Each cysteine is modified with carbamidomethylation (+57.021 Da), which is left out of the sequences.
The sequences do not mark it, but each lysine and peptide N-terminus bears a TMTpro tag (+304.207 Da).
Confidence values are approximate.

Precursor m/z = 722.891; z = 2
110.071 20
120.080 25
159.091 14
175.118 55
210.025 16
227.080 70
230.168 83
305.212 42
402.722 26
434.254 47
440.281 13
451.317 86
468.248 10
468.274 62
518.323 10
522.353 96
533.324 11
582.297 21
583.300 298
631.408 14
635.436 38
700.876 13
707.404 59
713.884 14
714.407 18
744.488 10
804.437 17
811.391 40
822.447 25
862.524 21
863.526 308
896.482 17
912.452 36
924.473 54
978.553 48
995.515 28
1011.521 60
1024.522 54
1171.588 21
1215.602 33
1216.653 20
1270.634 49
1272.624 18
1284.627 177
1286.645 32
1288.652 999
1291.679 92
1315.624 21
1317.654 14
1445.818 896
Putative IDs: {"EVSTTMAFVR": "highly likely, 90%"}
Molecular formula: C57[13C]7H106N14[15N]2O19S | Cleavages seen: 6 of 9 | Residues the ladder does not order: S3-T5, M6-A7
Peak annotations:
120.080	imm F
175.118	y1
305.212	intact tag
434.254	b1
533.324	b2
713.884	parent-H2O++
804.437	b5-H2O
822.447	b5
912.452	y8
1011.521	y9
1024.522	b7
1171.588	b8

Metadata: Protease: trypsin. MS instrument: Orbitrap Exploris 480. Fragment peaks have been charge-reduced to 1+ wherever their charge could be determined.